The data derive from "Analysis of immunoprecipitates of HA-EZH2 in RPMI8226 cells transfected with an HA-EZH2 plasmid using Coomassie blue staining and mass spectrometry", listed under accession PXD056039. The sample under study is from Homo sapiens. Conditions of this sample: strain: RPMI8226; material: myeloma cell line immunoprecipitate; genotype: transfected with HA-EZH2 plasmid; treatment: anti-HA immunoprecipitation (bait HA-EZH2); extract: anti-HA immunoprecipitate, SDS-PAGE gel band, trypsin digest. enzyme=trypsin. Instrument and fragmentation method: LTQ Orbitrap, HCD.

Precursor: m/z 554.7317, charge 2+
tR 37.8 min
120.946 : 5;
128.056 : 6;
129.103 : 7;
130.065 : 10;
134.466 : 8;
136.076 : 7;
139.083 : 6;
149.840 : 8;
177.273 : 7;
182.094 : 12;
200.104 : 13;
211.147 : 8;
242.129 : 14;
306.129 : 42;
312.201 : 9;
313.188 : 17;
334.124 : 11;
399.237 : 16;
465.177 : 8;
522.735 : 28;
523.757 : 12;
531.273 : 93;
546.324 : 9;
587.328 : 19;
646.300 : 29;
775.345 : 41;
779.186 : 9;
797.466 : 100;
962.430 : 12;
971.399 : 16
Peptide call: M(+15.99)WEDPMGAR
Chance of being right: 90%
Formula: C46H69N13O15S2
Mass error: +1.0 ppm
Share of listed intensity explained: 42%
Bonds covered: 3 of 8
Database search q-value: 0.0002
Organism: Homo sapiens
Observed mass: 1107.449 Da
Stretches of unproven order: M1-W2, P5-R9
What each peak is: 531.273 y5, 306.129 a2, 775.345 y7, 646.300 y6, 522.735 prec-CH4SO²⁺, 334.124 b2